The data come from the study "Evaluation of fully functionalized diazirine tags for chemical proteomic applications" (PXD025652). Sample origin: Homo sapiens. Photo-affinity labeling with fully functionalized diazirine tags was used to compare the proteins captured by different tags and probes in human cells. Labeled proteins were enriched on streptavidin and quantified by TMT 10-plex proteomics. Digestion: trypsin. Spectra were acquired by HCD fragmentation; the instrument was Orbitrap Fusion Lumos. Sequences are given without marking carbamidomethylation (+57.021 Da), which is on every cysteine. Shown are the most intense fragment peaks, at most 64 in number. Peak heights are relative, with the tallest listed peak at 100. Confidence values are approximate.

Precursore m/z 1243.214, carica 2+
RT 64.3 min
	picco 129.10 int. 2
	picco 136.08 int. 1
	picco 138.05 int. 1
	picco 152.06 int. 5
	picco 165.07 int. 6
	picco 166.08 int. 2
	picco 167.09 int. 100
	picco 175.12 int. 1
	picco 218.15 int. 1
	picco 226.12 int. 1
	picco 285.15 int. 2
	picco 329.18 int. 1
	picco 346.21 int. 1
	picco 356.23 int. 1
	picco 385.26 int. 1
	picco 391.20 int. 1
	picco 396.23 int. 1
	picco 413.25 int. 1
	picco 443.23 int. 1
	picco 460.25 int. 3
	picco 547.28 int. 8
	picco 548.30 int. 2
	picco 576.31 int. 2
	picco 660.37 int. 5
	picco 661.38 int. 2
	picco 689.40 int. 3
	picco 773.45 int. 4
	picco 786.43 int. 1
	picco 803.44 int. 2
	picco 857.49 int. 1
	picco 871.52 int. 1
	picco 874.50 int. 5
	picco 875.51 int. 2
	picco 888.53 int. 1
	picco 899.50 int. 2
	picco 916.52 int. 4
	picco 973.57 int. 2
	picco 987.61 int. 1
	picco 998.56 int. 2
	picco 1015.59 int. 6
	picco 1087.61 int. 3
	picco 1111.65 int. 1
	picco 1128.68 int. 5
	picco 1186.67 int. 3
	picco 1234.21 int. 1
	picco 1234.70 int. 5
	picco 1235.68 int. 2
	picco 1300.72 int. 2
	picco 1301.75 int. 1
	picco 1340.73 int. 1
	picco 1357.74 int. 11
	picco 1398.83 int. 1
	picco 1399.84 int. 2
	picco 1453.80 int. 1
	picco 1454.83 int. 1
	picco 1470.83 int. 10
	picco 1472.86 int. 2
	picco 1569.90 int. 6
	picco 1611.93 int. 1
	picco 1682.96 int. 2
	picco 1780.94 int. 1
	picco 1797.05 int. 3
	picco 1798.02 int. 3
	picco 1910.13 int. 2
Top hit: KNGLYLNLVLGNVNVTLLSNQAK
Posterior probability: 0.99
PTMs: none
Molecular formula: C111H189N31O33
Monoisotopic mass: 2484.4064 Da
Explained intensity: 48%
Protein match: Transmembrane protein 120B (TMEM120B, A0PK00)
Location: 100-122
Taxon: Homo sapiens
Observed mass: 2484.413 Da
Order taken from the database: K1-L4, A22-K23
Ion assignments: 1357.74 is y13, 1470.83 is y14, 547.28 is y5, 1015.59 is b9, 1569.90 is y15, 874.50 is y8, 1234.70 is precursor-NH3++, 1128.68 is b10, 660.37 is y6, 916.52 is b8, 773.45 is y7, 1087.61 is y10, 1797.05 is y17, 689.40 is b6, 1186.67 is y11, 460.25 is y4, 1300.72 is y12, 899.50 is b8-NH3, 285.15 is NGL internal, 803.44 is b7, 998.56 is b9-NH3, 576.31 is b5, 973.57 is y9, 1682.96 is y16, 129.10 is y1-H2O, 1910.13 is y18, 1399.84 is b13 13C, 786.43 is b7-NH3, 888.53 is a8, 346.21 is y3, 1398.83 is b13, 329.18 is y3-NH3, 1611.93 is b15, 218.15 is y2, 136.08 is immonium Y, 443.23 is y4-NH3, 1111.65 is b10-NH3, 1234.21 is precursor-H2O++, 396.23 is b4-NH3, 413.25 is b4, 226.12 is b2-NH3, 1453.80 is y14-NH3, 1340.73 is y13-NH3, 391.20 is YLN internal